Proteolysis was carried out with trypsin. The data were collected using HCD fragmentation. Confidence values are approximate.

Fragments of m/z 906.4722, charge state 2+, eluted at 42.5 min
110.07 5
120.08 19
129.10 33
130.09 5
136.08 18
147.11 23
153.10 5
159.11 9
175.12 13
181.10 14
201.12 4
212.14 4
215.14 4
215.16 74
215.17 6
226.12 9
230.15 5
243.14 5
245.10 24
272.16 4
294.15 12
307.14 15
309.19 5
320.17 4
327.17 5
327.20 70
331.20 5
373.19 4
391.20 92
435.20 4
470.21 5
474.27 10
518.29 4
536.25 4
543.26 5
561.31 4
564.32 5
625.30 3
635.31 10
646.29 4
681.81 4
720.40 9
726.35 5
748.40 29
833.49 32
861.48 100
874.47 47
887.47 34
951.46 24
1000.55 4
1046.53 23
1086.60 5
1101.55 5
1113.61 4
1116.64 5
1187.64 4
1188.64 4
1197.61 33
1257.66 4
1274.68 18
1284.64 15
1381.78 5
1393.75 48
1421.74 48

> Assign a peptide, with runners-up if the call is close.
- YRDTVLLPQTSFPM(+15.99)K (high)

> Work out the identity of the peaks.
147.11 -> y1 +K, 294.15 -> y2 +M(+15.99), 391.20 -> y3 +P, 625.30 -> y5 +SF, 726.35 -> y6 +T, 951.46 -> y8 +PQ, 320.17 -> b2 +YR, 435.20 -> b3 +D, 536.25 -> b4 +T, 635.31 -> b5 +V, 748.40 -> b6 +L, 861.48 -> b7 +L, 1086.60 -> b9 +PQ, 1187.64 -> b10 +T, 1274.68 -> b11 +S, 1421.74 -> b12 +F, 129.10 -> y1-H2O, 130.09 -> y1-NH3, 230.15 -> y2-CH4SO, 327.20 -> y3-CH4SO, 373.19 -> y3-H2O, 474.27 -> y4-CH4SO, 561.31 -> y5-CH4SO, 887.47 -> y8-CH4SO, 1000.55 -> y9-CH4SO, 1046.53 -> y9-H2O, 1257.66 -> b11-NH3, 720.40 -> a6, 833.49 -> a7, 1393.75 -> a12, 874.47 -> p-CH4SO(2+), 201.12 -> internal-TV, 226.12 -> internal-PQ, 245.10 -> internal-PM(+15.99), 327.17 -> internal-PQT, 120.08 -> F immonium, 136.08 -> Y immonium, 1188.64 -> b10 iso1

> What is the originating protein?
Isoleucine--tRNA ligase, mitochondrial (IARS2, Q9NSE4, Homo sapiens), residues 60 to 74.

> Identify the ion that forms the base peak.
m/z 861.48 is assigned as b7, that is, the first 7 residues (YRDTVLL), charge 1+.

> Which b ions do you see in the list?
b2, b3, b4, b5, b6, b7, b9, b10, b11 and b12.